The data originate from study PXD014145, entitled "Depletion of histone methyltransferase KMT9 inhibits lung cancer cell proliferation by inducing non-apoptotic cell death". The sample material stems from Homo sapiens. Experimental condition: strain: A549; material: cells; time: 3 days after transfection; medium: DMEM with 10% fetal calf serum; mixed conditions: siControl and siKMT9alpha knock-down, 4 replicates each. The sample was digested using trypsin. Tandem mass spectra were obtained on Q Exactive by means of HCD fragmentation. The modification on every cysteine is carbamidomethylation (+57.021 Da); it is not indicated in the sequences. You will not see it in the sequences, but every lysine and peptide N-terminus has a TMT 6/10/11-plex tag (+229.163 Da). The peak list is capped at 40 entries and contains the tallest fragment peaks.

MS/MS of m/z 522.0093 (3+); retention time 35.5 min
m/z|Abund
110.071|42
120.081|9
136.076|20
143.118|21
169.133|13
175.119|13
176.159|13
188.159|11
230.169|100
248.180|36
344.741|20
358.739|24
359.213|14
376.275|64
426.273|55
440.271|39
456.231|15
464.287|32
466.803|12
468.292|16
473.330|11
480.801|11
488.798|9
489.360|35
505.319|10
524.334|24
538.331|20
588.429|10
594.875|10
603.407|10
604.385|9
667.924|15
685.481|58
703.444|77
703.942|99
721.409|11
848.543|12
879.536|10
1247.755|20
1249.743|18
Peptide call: EKYPVLK
P(correct): 99%
Next best: none in contention
Molecular formula: C66[13C]12H129N12[15N]3O17 | Cleavages seen: 6 of 6 | Organism: Homo sapiens | Precursor neutral mass: 1563.006 Da | Residues whose order the peaks leave open: none
Peak assignments: 376.275 (y1 +K) | 489.360 (y2 +L) | 588.429 (y3 +V) | 685.481 (y4 +P) | 848.543 (y5 +Y) | 603.407 (y6 2+ +K) | 359.213 (b1 +E) | 358.739 (b2 2+ +K) | 879.536 (b3 +Y) | 440.271 (b3 2+) | 488.798 (b4 2+ +P) | 538.331 (b5 2+ +V) | 594.875 (b6 2+ +L) | 136.076 (Y immonium) | 230.169 (intact tag)